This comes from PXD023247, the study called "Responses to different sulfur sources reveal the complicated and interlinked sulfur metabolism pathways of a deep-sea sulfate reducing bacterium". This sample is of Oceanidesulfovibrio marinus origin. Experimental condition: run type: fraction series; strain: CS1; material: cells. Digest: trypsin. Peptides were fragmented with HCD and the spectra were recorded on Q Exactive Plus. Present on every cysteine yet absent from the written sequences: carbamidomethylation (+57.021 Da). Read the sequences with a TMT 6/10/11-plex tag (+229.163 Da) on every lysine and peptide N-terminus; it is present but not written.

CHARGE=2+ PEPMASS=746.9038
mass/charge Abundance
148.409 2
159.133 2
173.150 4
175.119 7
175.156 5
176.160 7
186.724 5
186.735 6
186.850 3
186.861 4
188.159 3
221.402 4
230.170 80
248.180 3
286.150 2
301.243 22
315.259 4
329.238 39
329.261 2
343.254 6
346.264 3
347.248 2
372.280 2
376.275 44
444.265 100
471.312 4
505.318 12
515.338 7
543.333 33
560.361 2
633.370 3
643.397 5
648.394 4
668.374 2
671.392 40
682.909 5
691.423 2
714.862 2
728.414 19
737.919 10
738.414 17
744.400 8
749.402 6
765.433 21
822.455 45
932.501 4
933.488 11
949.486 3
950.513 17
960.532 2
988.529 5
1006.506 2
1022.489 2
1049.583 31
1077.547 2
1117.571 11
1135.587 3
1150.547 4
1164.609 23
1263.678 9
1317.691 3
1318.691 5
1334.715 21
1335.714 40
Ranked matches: {"IQYDAEGALQR": "probable"}
PTMs: only the fixed ones
Formula: C62[13C]4H106N17[15N]O21
Monoisotopic mass: 1491.7884 Da
Matched intensity: 17%
Precursor neutral mass: 1491.793 Da
Fragment assignments:
175.119 → y1+
230.170 → whole tag
286.150 → y2-NH3+
315.259 → a1+
343.254 → b1+
471.312 → b2+
744.400 → y7+
749.402 → b4+
949.486 → b6+
1006.506 → b7+
1022.489 → y9+
1077.547 → b8+
1150.547 → y10+
1318.691 → b10+
Further peaks fit a co-eluting peptide: VDVQGPYEK, charge 2, m/z 746.93; its peaks: y1+ 376.275, b2+ 444.265, y2+ 505.318, b3+ 543.333, b4+ 671.392, b5+ 728.414, y4+ 765.433, y5+ 822.455, y6+ 950.513, b7+ 988.529, y7+ 1049.583, b8+ 1117.571, y8+ 1164.609